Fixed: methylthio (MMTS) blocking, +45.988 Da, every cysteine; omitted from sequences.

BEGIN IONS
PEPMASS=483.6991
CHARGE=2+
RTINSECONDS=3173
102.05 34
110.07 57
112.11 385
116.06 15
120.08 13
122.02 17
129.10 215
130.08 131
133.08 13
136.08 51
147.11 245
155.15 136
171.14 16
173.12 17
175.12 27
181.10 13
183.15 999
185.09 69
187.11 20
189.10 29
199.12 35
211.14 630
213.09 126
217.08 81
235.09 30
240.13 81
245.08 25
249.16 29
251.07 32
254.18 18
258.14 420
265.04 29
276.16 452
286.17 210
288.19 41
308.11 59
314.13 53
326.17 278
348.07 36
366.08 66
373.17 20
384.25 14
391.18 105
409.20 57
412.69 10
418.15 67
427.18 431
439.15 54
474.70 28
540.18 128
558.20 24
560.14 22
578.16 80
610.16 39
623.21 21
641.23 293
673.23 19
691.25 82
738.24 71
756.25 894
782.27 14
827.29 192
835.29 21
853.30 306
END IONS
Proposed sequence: (+26.02)-IADTCDEK (0.75)
Neutral mass: 965.384 Da
Peak identities: y1 +K 147.11, y2 +E 276.16, y3 +D 391.18, y4 +C 540.18, y5 +T 641.23, y6 +D 756.25, y7 +A 827.29, b2 +(+26.02)-IA 211.14, b3 +D 326.17, b6 +TCD 691.25, y1-H2O 129.10, y1-NH3 130.08, y2-H2O 258.14, y3-H2O 373.17, y5-H2O 623.21, y6-H2O 738.24, b4-H2O 409.20, b5-H2O 558.20, b6-H2O 673.23, a1 112.11, a2 183.15, int(DT) 217.08, int(DE) 245.08, immonium E 102.05

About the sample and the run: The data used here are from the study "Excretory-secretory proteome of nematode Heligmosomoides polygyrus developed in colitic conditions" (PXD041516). The sample is from Heligmosomoides polygyrus bakeri. Sample conditions: material: excretory-secretory products; time: L4 stage (6 days post infection). enzyme=trypsin. Mass spectrometer used: LTQ Orbitrap Elite.